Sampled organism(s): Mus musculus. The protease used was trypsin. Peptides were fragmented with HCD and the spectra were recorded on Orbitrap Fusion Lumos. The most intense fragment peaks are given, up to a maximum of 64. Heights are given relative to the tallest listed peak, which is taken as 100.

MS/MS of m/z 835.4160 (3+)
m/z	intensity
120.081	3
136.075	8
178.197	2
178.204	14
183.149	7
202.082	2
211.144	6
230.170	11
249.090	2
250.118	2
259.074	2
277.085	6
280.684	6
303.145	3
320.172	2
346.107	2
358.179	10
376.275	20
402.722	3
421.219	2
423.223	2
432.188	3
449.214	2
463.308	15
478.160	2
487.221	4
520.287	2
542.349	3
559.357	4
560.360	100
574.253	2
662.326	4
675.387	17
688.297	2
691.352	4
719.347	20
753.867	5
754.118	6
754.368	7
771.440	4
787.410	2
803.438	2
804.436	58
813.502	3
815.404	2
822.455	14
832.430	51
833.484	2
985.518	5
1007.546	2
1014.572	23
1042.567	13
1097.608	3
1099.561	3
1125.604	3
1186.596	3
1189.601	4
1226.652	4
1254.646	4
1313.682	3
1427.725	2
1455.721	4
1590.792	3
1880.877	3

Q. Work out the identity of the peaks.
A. y1 +K(+229.16) at 376.275 | y2 +S at 463.308 | y3 +P at 560.360 | y3^2 at 280.684 | y4 +D at 675.387 | y5 +F at 822.455 | y6 +Y at 985.518 | y7 +N at 1099.561 | y8 +S at 1186.596 | b2 +YR at 320.172 | b3 +E at 449.214 | b5 +VN at 662.326 | b6 +G at 719.347 | b7 +L at 832.430 | b9 +PI at 1042.567 | b10 +M(+15.99) at 1189.601 | y3-H2O at 542.349 | y5-H2O^2 at 402.722 | b2-NH3 at 303.145 | b3-NH3 at 432.188 | b7-NH3 at 815.404 | b10-CH4SO at 1125.604 | b11-CH4SO at 1254.646 | b13-CH4SO at 1455.721 | b16-CH4SO at 1880.877 | a3 at 421.219 | a6 at 691.352 | a7 at 804.436 | a9 at 1014.572 | internal LP-CO at 183.149 | internal SN at 202.082 | internal LP at 211.144 | internal M(+15.99)E-CO at 249.090 | internal M(+15.99)E-H2O at 259.074 | internal M(+15.99)E at 277.085 | internal PIM(+15.99) at 358.179 | internal M(+15.99)ESN at 478.160 | internal PIM(+15.99)E at 487.221 | internal PIM(+15.99)ES at 574.253 | internal PIM(+15.99)ESN at 688.297 | imm F at 120.081 | imm Y at 136.075 | whole tag at 230.170

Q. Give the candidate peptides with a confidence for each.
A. {"YREVNGLPIM(+15.99)ESNYFDPSK(+229.16)": "near certain, 99%"}

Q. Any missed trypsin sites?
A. 1 missed: after R2.

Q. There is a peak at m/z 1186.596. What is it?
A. m/z 1186.596: y8, the last 8 residues (SNYFDPSK), charge 1+.

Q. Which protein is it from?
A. NADH dehydrogenase [ubiquinone] 1 beta subcomplex subunit 11, mitochondrial (Ndufb11, O09111), residues 126 to 144.

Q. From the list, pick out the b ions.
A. b2, b3, b5, b6, b7, b9 and b10.